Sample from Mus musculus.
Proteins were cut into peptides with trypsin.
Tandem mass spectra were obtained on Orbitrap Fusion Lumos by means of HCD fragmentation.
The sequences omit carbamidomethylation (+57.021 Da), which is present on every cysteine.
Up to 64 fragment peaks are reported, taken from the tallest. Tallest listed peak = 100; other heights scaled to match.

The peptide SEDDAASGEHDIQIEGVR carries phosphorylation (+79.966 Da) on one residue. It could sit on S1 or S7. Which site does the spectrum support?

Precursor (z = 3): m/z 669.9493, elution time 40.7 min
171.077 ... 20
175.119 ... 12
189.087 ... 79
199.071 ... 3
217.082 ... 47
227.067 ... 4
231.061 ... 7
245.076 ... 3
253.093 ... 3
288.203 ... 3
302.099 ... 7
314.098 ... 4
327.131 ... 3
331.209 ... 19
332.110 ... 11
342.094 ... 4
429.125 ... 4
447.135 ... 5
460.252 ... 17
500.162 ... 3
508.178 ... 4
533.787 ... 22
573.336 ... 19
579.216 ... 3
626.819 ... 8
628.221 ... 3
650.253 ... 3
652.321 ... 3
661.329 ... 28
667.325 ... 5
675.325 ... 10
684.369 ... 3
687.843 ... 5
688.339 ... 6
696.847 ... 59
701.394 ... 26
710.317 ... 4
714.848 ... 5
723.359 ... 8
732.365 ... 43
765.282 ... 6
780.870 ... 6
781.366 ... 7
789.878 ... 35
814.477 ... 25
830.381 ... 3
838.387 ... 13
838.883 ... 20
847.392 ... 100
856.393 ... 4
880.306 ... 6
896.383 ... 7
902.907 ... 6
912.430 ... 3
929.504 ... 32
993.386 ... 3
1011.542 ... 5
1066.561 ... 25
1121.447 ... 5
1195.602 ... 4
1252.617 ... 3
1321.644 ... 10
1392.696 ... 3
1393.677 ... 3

Localization to S7 is in line with b2 at 217.082, b3 at 332.110 and y16++ at 896.383; localization to S1 is not. The answer is S7, corresponding to SEDDAAS[Phospho]GEHDIQIEGVR.

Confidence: high, 99%
Marked peaks: 175.119 is y1, 331.209 is y3, 460.252 is y4, 573.336 is y5, 701.394 is y6, 814.477 is y7, 929.504 is y8, 1066.561 is y9, 533.787 is y9++, 1195.602 is y10, 626.819 is y11++, 710.317 is y12++, 896.383 is y16++, 217.082 is b2, 332.110 is b3, 447.135 is b4, 684.369 is y6-NH3, 1321.644 is y12-H3PO4, 661.329 is y12-H3PO4++, 1392.696 is y13-H3PO4, 696.847 is y13-H3PO4++, 732.365 is y14-H3PO4++, 789.878 is y15-H3PO4++, 847.392 is y16-H3PO4++, 199.071 is b2-H2O, 314.098 is b3-H2O, 429.125 is b4-H2O, 500.162 is b5-H2O, 189.087 is a2, 227.067 is int. ED-H2O, 231.061 is int. DD, 245.076 is int. ED, 253.093 is int. HD, 302.099 is int. DDA